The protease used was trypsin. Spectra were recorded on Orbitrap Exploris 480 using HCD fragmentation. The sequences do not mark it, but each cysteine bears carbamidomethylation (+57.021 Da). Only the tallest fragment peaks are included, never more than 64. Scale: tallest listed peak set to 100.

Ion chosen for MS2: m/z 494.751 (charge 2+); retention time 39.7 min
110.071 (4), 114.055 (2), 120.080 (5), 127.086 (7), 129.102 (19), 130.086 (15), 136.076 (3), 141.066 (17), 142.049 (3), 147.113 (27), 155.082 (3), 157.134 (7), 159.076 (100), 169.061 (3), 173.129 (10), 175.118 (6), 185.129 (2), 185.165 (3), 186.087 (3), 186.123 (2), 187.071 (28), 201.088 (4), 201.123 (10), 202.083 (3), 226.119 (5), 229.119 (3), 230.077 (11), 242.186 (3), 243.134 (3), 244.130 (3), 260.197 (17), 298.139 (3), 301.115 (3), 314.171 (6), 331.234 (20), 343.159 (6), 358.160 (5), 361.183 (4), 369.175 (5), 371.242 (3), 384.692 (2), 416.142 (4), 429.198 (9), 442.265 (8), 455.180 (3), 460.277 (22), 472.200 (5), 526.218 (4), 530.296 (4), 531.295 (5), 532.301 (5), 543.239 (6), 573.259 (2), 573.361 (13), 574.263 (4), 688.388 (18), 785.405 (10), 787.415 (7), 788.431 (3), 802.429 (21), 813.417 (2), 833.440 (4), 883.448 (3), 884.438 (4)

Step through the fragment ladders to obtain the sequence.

Precursor m/z 494.751, charge 2+, neutral mass 987.487 Da.

Reading from the C-terminal end, the y series starts at water plus a proton (19.018):
y1 147.113: +128.095 = K
y2 260.197: +113.084 = L/I
y3 331.234: +71.037 = A
y4 460.277: +129.043 = E
y5 573.361: +113.084 = L/I
y6 688.388: +115.027 = D
y7 802.429: +114.041 = N
What is left from the last y ion to MH+: 186.07 = a mass that would fit W, or A + D, or E + G

b series | from N-terminus | start H+ (1.007):
b? 187.071: +186.064 = a mass that would fit W, or A + D, or E + G
b? 301.115: +114.044 = N
b? 416.142: +115.027 = D

These singly charged ions give only part of the sequence: <gap 186.064>NDLEALK. Read L as L or I.

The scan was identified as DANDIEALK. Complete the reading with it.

- DA: calculated 186.064, observed 186.064
Whole peptide: calculated 987.487 Da, measured 987.487.

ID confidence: almost certain, 99%
Fragment matches: y1-H2O+ = 129.10; y1-NH3+ = 130.09; y1+ = 147.11; internal AL-CO = 157.13; a2+ = 159.08; b2-H2O+ = 169.06; internal AL = 185.13; internal AN = 186.09; b2+ = 187.07; internal EA = 201.09; internal DI-CO = 201.12; internal ND-CO = 202.08; internal DI = 229.12; internal ND = 230.08; y2-H2O+ = 242.19; internal IE = 243.13; y2+ = 260.20; b3+ = 301.12; internal IEA = 314.17; y3+ = 331.23; internal NDI = 343.16; internal DIE = 358.16; b4+ = 416.14; internal DIEA = 429.20; y4-H2O+ = 442.27; y4+ = 460.28; y5+ = 573.36; y6+ = 688.39; y7-NH3+ = 785.41; y7+ = 802.43